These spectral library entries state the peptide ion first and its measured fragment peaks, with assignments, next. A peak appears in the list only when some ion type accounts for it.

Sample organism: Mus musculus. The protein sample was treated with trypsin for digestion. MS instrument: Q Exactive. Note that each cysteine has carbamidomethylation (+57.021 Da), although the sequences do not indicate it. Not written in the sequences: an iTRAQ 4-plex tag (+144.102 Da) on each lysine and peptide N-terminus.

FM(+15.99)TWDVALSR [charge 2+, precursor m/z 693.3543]
BEGIN PEAKS
[120.08, 600] imm(F)
[145.11, 804] whole tag
[158.09, 189] y_1-NH3
[159.09, 236] imm(W)
[175.12, 999] y_1
[264.18, 256] a_1
[292.18, 150] b_1
[545.34, 482] y_5
[661.35, 353] precursor-CH4SO++
[841.36, 120] b_5
[846.45, 195] y_7
[947.49, 214] y_8
[1030.53, 393] y_9-CH4SO
END PEAKS
Posterior probability: 98%

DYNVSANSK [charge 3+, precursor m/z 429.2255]
BEGIN PEAKS
[131.08, 70] internal-SA-CO
[136.08, 36] imm(Y)
[141.07, 19] internal-SA-H2O
[145.11, 101] whole tag
[159.08, 27] internal-SA
[186.09, 18] internal-AN
[260.14, 281] b_1
[291.21, 330] y_1
[360.24, 73] y_2-H2O
[378.25, 372] y_2
[395.20, 57] a_2
[423.20, 242] b_2
[474.28, 42] y_3-H2O
[475.26, 182] y_3-NH3
[492.29, 244] y_3
[509.25, 203] a_3
[537.24, 999] b_3
[545.32, 15] y_4-H2O
[546.30, 72] y_4-NH3
[563.33, 143] y_4
[608.32, 79] a_4
[632.35, 16] y_5-H2O
[633.33, 47] y_5-NH3
[636.31, 127] b_4
[650.36, 97] y_5
[705.33, 100] b_5-H2O
[723.34, 16] b_5
END PEAKS
Posterior probability: 99%

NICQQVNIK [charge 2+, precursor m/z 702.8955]
BEGIN PEAKS
[145.11, 750] whole tag
[231.16, 137] a_1
[259.15, 900] b_1
[291.21, 999] y_1
[344.24, 158] a_2
[372.24, 316] b_2
[404.30, 454] y_2
[417.15, 193] internal-CQQ
[501.32, 113] y_3-NH3
[504.27, 140] a_3
[516.22, 85] internal-CQQV
[518.34, 554] y_3
[532.27, 212] b_3
[617.41, 320] y_4
[632.33, 73] a_4
[660.32, 215] b_4
[728.44, 124] y_5-NH3
[745.47, 111] y_5
[788.38, 320] b_5
[856.51, 90] y_6-NH3
[873.53, 72] y_6
[887.45, 137] b_6
[1001.49, 101] b_7
[1033.56, 158] y_7
END PEAKS
Posterior probability: 99%

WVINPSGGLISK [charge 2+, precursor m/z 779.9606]
BEGIN PEAKS
[145.11, 695] whole tag
[159.09, 81] imm(W)
[201.12, 109] internal-IS
[212.10, 58] internal-NP
[228.13, 73] internal-IN
[291.21, 867] y_1
[299.14, 125] internal-NPS
[303.19, 111] a_1
[331.19, 999] b_1
[378.25, 734] y_2
[402.26, 72] a_2
[412.22, 173] internal-INPS
[430.26, 685] b_2
[491.33, 361] y_3
[525.30, 60] internal-PSGGLI
[543.34, 230] b_3
[604.42, 97] y_4
[657.38, 225] b_4
[661.44, 138] y_5
[718.46, 199] y_6
[805.49, 154] y_7
[884.54, 67] y_8-H2O
[902.54, 746] y_8
[1016.59, 220] y_9
[1129.67, 94] y_10
END PEAKS
Posterior probability: 99%

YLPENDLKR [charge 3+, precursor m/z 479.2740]
BEGIN PEAKS
[136.08, 410] imm(Y)
[145.11, 544] whole tag
[158.09, 103] y_1-NH3
[175.12, 553] y_1
[280.18, 116] a_1
[280.70, 398] y_3++
[308.17, 314] b_1
[395.24, 194] y_5++
[421.26, 186] b_2
[430.29, 61] y_2-NH3
[456.17, 119] internal-PEND
[499.77, 61] y_7-NH3++
[508.29, 999] y_7++
[560.40, 152] y_3
[564.83, 137] y_8++
[647.35, 61] b_4
[789.47, 141] y_5
[841.46, 68] internal-PENDLK
[918.51, 132] y_6
[1015.57, 360] y_7
END PEAKS
Posterior probability: 99%